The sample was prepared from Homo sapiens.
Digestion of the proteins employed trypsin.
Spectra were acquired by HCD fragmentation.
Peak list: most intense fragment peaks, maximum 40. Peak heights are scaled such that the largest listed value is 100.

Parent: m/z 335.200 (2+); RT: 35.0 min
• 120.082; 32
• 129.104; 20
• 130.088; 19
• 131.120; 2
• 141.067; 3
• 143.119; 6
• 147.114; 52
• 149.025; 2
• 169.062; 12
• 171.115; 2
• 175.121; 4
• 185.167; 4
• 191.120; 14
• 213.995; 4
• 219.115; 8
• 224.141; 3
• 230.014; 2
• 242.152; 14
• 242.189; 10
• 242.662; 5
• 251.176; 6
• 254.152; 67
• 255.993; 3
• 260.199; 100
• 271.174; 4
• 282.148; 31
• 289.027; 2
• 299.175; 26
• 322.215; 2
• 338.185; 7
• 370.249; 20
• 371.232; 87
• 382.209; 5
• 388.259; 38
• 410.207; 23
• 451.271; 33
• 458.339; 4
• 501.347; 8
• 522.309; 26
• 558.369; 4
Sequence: [Gln->pyro-Glu]-QGIQLK (99%)
Formula: C30H52N8O9
Monoisotopic mass: 668.3857 Da
Bond coverage: 5 of 5
From protein: Actin nucleation-promoting factor WASL (WASL, O00401)
Location: 443-448
Protein's organism: Homo sapiens
Measured neutral mass: 668.385 Da
Order taken from the database: none
Assignments:
mz,ion
147.114,y1
260.199,y2
388.259,y3
501.347,y4
251.176,y4++
558.369,y5
169.062,b2
282.148,b3
410.207,b4
129.104,y1-H2O
130.088,y1-NH3
242.189,y2-H2O
370.249,y3-H2O
371.232,y3-NH3
242.662,y4-NH3++
271.174,y5-NH3++
141.067,a2
254.152,a3
143.119,int GI-CO
171.115,int GI
242.152,int IQ
299.175,int GIQ